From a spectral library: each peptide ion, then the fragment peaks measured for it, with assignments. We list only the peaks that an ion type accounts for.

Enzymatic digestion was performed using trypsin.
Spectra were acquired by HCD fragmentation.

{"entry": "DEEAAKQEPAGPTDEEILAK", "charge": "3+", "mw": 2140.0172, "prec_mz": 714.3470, "peaks": [[127.086, 12, "internal-GP-CO"], [129.102, 30, "y1-H2O"], [141.102, 10, "internal-PA-CO"], [147.112, 20, "y1"], [155.081, 12, "internal-GP"], [169.096, 15, "internal-PA"], [200.139, 15, "y2-H2O"], [217.081, 95, "a2"], [218.149, 26, "y2"], [226.118, 13, "internal-PAG"], [245.076, 100, "b2"], [256.129, 9, "internal-GPT"], [258.108, 8, "internal-QE"], [331.233, 28, "y3"], [356.107, 8, "b3-H2O"], [374.119, 40, "b3"], [386.202, 11, "internal-KQE"], [444.317, 14, "y4"], [445.155, 28, "b4"], [450.736, 13, "y8-H2O²⁺"], [457.239, 10, "internal-AKQE"], [499.261, 9, "y9-H2O²⁺"], [499.724, 10, "b9²⁺"], [508.268, 94, "y9²⁺"], [516.192, 19, "b5"], [527.772, 16, "y10-H2O²⁺"], [536.777, 19, "y10²⁺"], [572.217, 7, "internal-PTDEE"], [573.362, 16, "y5"], [620.824, 50, "y12²⁺"], [644.289, 8, "b6"], [685.301, 10, "internal-PTDEEI"], [702.405, 24, "y6"], [772.344, 23, "b7"], [813.421, 14, "y15²⁺"], [817.428, 45, "y7"], [848.941, 19, "y16²⁺"], [901.385, 68, "b8"], [918.476, 44, "y8"], [939.968, 7, "y18-H2O²⁺"], [948.975, 19, "y18²⁺"], [1015.530, 62, "y9"], [1069.476, 20, "b10"], [1072.550, 73, "y10"], [1126.501, 19, "b11"], [1143.585, 26, "y11"], [1240.643, 46, "y12"]]}
Confidence: 99%

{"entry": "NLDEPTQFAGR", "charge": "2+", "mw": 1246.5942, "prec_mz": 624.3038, "peaks": [[120.081, 31, "immonium F"], [175.119, 27, "y1"], [200.139, 76, "a2"], [201.123, 32, "internal-LD-CO"], [211.108, 12, "b2-NH3"], [217.082, 8, "internal-DE-CO"], [228.134, 53, "b2"], [229.118, 8, "internal-LD"], [232.140, 8, "y2"], [245.077, 9, "internal-DE"], [343.163, 16, "b3"], [450.247, 11, "y4"], [615.298, 17, "precursor-H2O²⁺"], [679.349, 8, "y6"], [776.405, 100, "y7"], [887.436, 10, "y8-H2O"], [888.412, 13, "y8-NH3"], [905.447, 36, "y8"], [1002.454, 9, "y9-H2O"], [1020.473, 84, "y9"]]}
Confidence: 99%

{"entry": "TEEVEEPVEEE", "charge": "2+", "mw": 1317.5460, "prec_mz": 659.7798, "peaks": [[130.050, 20, "y1-H2O"], [148.060, 74, "y1"], [169.133, 20, "internal-PV-CO"], [197.128, 17, "internal-PV"], [201.123, 20, "internal-EV-CO"], [203.103, 17, "a2"], [213.087, 15, "b2-H2O"], [229.117, 25, "internal-EV"], [231.097, 36, "b2"], [259.092, 100, "y2-H2O"], [277.102, 15, "y2"], [326.171, 27, "internal-EPV"], [340.151, 7, "internal-EEV-H2O"], [342.129, 11, "b3-H2O"], [356.146, 6, "internal-EEP"], [358.160, 19, "internal-EEV"], [360.139, 39, "b3"], [388.134, 18, "y3-H2O"], [406.145, 6, "y3"], [441.199, 6, "b4-H2O"], [455.212, 21, "internal-VEEP"], [459.206, 16, "b4"], [487.202, 7, "y4-H2O"], [570.237, 11, "b5-H2O"], [584.253, 10, "y5-H2O"], [588.250, 12, "b5"], [602.265, 40, "y5"], [699.282, 14, "b6-H2O"], [717.285, 21, "b6"], [814.343, 9, "b7"], [913.418, 11, "b8"]]}
Confidence: 99%